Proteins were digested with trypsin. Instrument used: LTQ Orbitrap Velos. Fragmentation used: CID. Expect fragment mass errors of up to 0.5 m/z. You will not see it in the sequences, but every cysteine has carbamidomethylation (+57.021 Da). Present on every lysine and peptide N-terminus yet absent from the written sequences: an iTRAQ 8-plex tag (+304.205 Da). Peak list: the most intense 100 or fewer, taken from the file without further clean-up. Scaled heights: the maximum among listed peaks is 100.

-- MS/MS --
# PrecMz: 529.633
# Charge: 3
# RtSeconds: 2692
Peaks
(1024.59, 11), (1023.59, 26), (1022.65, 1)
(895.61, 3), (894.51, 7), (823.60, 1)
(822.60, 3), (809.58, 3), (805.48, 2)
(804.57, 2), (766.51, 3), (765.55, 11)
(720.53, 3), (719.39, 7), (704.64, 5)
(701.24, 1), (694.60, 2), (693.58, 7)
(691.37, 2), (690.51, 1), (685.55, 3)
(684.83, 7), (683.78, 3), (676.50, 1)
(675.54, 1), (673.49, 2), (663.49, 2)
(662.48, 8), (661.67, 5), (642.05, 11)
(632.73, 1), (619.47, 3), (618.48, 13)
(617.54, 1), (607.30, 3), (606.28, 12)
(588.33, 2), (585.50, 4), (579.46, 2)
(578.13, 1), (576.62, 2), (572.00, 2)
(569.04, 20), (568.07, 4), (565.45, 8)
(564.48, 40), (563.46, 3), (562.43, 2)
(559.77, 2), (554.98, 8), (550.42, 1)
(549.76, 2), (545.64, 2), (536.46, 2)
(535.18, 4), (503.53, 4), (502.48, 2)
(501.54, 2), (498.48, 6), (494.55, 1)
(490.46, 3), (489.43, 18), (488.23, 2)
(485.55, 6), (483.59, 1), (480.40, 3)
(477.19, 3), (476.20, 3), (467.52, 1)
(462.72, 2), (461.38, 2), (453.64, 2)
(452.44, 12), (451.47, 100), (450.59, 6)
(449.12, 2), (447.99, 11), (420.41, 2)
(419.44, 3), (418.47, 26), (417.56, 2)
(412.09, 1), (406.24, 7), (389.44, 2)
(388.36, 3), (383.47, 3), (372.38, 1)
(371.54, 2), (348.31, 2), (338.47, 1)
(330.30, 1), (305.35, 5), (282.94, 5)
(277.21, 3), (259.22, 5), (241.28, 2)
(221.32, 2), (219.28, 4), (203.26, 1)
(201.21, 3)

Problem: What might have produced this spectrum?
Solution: LAEM[Oxidation]EEIK 0.99

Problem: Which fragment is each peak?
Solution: {"418.47": "b1", "419.44": "b1 isotope", "447.99": "b5^2", "451.47": "y1", "452.44": "y1 isotope", "485.55": "y5^2", "489.43": "b2", "490.46": "b2 isotope", "564.48": "y2", "565.45": "y2 isotope", "569.04": "b7^2", "585.50": "y7^2", "618.48": "b3", "619.47": "b3 isotope", "693.58": "y3", "694.60": "y3 isotope", "765.55": "b4", "766.51": "b4 isotope", "822.60": "y4", "823.60": "y4 isotope", "894.51": "b5", "895.61": "b5 isotope", "1023.59": "b6", "1024.59": "b6 isotope"}

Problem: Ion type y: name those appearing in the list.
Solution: y1, y2, y3, y4, y5 and y7.